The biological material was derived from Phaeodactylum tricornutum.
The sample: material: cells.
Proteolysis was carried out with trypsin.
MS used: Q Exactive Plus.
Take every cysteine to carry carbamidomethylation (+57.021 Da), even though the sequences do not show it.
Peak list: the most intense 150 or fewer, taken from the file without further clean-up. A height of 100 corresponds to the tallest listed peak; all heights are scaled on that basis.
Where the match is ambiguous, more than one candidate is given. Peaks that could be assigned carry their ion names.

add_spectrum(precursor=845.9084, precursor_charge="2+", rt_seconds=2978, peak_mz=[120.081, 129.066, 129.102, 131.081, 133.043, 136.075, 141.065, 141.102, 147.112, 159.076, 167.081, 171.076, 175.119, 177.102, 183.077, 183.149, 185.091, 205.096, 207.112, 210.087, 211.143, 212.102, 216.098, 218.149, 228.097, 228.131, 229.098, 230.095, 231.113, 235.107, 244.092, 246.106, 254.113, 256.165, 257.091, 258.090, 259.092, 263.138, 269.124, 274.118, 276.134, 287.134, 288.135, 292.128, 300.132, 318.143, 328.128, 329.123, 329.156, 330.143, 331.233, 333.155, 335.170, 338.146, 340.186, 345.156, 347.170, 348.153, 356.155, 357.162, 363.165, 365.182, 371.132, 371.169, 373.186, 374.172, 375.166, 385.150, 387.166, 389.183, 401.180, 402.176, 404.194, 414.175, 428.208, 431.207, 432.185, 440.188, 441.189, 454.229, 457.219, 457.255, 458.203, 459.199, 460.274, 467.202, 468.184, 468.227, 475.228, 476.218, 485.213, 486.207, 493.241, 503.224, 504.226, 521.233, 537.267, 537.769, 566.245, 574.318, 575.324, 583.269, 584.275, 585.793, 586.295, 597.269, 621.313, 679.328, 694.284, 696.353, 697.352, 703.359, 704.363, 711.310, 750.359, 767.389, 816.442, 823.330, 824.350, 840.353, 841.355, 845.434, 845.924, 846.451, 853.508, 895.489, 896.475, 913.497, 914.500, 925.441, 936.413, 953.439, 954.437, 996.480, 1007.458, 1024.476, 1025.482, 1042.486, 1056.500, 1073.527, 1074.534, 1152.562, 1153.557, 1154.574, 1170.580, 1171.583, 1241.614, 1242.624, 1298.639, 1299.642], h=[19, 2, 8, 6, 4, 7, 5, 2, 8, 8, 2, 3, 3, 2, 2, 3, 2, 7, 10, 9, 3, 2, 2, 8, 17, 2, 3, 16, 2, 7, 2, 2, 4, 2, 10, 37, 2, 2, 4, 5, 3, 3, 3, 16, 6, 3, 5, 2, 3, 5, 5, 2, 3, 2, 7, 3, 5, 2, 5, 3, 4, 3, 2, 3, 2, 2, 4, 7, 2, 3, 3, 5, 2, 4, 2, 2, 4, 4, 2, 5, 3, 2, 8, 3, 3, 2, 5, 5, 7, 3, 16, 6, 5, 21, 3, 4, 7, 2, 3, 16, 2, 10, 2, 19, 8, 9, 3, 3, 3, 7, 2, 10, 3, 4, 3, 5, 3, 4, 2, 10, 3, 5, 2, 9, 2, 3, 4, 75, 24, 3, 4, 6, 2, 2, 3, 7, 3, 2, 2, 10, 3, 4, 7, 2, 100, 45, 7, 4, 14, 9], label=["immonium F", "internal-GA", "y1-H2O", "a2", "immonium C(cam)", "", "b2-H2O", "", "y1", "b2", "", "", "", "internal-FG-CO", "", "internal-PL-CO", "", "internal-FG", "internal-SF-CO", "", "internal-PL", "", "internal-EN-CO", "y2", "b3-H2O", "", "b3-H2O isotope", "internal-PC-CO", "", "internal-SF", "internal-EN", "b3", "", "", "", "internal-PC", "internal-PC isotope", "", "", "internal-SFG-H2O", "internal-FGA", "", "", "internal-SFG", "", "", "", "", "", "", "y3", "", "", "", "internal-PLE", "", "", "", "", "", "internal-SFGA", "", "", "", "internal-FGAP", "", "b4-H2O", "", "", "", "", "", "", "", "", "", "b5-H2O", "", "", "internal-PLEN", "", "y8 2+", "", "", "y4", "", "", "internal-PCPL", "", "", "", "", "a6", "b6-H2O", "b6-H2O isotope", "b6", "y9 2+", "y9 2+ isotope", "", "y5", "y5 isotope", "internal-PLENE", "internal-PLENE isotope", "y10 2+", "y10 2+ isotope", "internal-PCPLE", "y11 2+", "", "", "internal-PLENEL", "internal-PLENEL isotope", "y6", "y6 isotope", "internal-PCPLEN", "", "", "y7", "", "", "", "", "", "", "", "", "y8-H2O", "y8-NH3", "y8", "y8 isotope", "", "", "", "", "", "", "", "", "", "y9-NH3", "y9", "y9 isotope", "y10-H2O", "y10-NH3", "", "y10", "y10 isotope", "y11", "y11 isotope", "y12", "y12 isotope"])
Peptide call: GTSFGAPCPLENELAK, 0.99
Mods: only the fixed ones | Calculated mass: 1689.8032 Da | Precursor mass error: -0.6 ppm | Bond coverage: 14 of 15 | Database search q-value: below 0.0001 | Residues whose order the peaks leave open: G1-T2